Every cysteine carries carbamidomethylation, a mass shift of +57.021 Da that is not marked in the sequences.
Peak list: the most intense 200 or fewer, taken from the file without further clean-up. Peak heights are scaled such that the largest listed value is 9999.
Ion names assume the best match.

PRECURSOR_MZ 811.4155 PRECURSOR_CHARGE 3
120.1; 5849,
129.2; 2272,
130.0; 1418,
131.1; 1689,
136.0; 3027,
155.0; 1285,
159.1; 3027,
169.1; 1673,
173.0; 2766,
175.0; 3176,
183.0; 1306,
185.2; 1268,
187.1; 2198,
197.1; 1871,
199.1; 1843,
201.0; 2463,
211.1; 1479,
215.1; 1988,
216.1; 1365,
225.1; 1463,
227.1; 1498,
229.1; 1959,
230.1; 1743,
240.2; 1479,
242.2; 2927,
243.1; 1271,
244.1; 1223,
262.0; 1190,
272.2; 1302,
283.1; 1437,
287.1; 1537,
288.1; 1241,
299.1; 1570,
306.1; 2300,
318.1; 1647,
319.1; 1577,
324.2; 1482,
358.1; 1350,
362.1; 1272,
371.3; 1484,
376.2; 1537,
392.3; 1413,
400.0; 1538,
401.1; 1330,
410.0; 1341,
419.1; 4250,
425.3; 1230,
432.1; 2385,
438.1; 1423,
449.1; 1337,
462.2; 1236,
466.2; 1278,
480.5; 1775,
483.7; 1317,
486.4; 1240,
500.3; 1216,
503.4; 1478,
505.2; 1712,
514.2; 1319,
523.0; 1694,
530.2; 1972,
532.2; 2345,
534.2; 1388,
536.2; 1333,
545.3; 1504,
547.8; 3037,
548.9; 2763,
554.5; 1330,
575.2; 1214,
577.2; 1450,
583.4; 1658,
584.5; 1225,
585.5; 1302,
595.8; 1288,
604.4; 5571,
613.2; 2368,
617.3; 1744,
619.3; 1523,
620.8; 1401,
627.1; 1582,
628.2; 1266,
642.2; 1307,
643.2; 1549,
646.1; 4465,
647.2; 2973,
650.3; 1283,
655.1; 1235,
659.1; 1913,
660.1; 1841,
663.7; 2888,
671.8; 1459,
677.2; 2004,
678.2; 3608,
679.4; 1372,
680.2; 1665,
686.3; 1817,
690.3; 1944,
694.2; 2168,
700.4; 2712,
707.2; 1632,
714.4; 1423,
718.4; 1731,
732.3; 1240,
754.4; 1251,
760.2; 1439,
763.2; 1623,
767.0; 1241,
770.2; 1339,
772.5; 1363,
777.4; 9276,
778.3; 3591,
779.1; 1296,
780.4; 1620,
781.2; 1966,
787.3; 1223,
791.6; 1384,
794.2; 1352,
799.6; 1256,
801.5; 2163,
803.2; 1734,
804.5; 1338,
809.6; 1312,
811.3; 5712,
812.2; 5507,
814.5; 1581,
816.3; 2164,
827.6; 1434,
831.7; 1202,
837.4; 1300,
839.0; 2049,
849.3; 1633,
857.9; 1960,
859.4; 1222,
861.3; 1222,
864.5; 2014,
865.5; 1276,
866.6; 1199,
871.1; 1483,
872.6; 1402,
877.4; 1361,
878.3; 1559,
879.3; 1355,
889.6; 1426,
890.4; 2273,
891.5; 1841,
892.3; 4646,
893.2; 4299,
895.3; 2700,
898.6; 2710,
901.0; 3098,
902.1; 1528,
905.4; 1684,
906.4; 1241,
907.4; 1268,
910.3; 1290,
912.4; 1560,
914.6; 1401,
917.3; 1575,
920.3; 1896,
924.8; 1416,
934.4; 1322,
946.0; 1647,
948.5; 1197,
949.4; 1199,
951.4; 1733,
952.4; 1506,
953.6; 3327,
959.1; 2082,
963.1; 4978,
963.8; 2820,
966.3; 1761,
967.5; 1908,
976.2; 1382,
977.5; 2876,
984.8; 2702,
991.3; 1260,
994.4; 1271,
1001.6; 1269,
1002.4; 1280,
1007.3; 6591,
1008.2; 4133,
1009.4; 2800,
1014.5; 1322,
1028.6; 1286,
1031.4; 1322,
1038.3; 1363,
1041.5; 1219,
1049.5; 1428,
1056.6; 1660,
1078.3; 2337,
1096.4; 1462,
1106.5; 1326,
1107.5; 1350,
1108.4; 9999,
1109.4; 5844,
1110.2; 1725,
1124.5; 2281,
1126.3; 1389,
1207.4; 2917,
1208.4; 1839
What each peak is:
ion	m/z
y1+ +R	175.0
y2+ +M	306.1
y3+ +L	419.1
y4+ +I	532.2
y7+ +DMN	892.3
y8+ +D	1007.3
y9+ +T	1108.4
y10+ +V	1207.4
y10++	604.4
b3+ +LQG	299.1
b6+ +IEH	678.2
b8+ +VL	890.4
b10+ +SF	1124.5
b11++ +T	613.2
y6+ or b7+	777.4
imm(F)	120.1
b6+ isotope	679.4
y8+ isotope	1008.2
y9+ isotope	1109.4
y10+ isotope	1208.4
Candidate: LQGIEHVLSFTVTDDMNILMR
Reliability: 99%
Other possibilities: none close
Molecular formula: C106H174N28O33S2; Theoretical neutral mass: 2431.2240 Da; Mass error: +0.3 ppm; Explained intensity: 21%; Bonds covered: 12 of 20; Order not shown by the fragments: L1-G3, I4-H6, V7-L8, S9-F10, D15-N17

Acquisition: Organisms in this study: Drosophila melanogaster and Homo sapiens. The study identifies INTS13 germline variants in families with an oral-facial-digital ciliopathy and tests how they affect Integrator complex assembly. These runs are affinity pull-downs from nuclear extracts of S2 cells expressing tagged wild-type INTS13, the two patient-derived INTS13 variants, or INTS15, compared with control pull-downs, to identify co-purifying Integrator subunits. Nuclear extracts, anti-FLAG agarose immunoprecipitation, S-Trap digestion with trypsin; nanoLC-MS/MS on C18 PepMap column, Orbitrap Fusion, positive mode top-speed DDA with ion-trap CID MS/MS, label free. Sample details: strain: S2. Protein cleavage by trypsin. Instrument: Orbitrap Fusion. Expect fragment mass errors of up to 0.5 m/z.